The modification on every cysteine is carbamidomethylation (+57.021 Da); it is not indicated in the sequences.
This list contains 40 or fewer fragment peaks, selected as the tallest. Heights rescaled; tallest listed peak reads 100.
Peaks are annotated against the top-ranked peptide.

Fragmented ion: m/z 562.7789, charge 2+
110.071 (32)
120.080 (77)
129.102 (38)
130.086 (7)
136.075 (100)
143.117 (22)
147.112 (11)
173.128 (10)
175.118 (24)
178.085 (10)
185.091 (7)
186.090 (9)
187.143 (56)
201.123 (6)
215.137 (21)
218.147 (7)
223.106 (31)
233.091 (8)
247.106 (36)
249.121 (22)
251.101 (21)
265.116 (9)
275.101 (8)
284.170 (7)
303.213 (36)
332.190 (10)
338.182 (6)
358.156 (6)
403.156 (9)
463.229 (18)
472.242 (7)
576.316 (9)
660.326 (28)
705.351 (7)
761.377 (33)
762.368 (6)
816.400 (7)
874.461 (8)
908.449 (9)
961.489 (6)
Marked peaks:
m/z 136.075: Y immonium
m/z 129.102: y1-H2O+
m/z 761.377: y7+
m/z 110.071: H immonium
m/z 223.106: a2+
m/z 660.326: y6+
m/z 251.101: b2+
m/z 147.112: y1+
m/z 233.091: b2-H2O+
m/z 874.461: y8+
m/z 130.086: y1-NH3+
m/z 284.170: y2+
m/z 961.489: y9+
Sequence: YSLTTSSTHK
Reliability: 99%
Mods: none
Theoretical neutral mass: 1123.5510 Da
Share of listed intensity explained: 42%

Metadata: This sample is of Homo sapiens origin. Which fragmentation method? HCD.